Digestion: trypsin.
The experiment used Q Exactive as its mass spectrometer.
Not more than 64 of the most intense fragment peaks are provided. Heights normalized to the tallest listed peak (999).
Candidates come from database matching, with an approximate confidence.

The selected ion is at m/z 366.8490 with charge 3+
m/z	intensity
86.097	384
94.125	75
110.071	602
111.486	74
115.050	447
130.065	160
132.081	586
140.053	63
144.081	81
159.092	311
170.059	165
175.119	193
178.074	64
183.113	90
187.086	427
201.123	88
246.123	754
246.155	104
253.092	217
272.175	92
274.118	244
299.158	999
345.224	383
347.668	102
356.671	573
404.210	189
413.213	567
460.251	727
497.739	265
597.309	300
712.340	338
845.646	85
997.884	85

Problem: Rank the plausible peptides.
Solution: {"SWLDHDVAR": 0.99}

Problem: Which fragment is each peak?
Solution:
- y1, 175.119
- y2, 246.155
- y3, 345.224
- y4, 460.251
- y5, 597.309
- y5++, 299.158
- y6, 712.340
- y6++, 356.671
- y7++, 413.213
- b2, 274.118
- y6-H2O++, 347.668
- y7-H2O++, 404.210
- y8-NH3++, 497.739
- a2, 246.123
- int. DH, 253.092
- Imm-L/I, 86.097
- Imm-H, 110.071
- Imm-W, 159.092

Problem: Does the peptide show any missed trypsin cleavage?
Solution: Zero missed sites.

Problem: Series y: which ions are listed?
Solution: y1, y2, y3, y4, y5, y6 and y7.

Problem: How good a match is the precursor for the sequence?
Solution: Taking 366.8491 as the calculated m/z, the error equals -0.2 ppm.

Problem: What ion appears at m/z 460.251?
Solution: m/z 460.251: y4, the last 4 residues (DVAR), charge 1+.